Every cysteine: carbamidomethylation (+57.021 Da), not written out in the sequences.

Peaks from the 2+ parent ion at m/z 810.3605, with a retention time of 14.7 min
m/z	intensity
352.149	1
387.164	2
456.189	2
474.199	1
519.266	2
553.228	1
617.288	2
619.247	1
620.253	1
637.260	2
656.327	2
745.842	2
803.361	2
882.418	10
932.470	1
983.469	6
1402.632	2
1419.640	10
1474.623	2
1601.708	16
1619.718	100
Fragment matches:
519.266: y4
656.327: y5
882.418: y7
983.469: y8
617.288: y10^2
1419.640: y11
745.842: y12^2
387.164: b3
474.199: b4
637.260: b5
456.189: b4-H2O
619.247: b5-H2O
1619.718: parent
352.149: int. SYT
Hits:
1) EAWSYTPEHGWTR	99%
Chemical formula: C74H98N20O22
Calculated mass: 1618.7165 Da
Precursor mass error: -6.2 ppm
Share of listed intensity explained: 85%
Bonds covered: 8 of 12
Protein: Kelch repeat-containing protein (Amuc_1425, B2UKX4)
Position in protein: 213-225
Species: Akkermansia muciniphila
Measured neutral mass: 1618.706 Da
Order not fixed by the main ion series: P7-E8, G10-R13

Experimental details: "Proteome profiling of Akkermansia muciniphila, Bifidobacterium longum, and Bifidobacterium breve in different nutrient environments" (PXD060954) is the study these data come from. The sample was taken from Akkermansia muciniphila ATCC BAA-835. The sample: strain: ATCC BAA-835; treatment: monoculture; medium: BHI base medium; material: cell pellet; time: 24 h. The protease here was trypsin. Analysis was carried out on timsTOF Pro.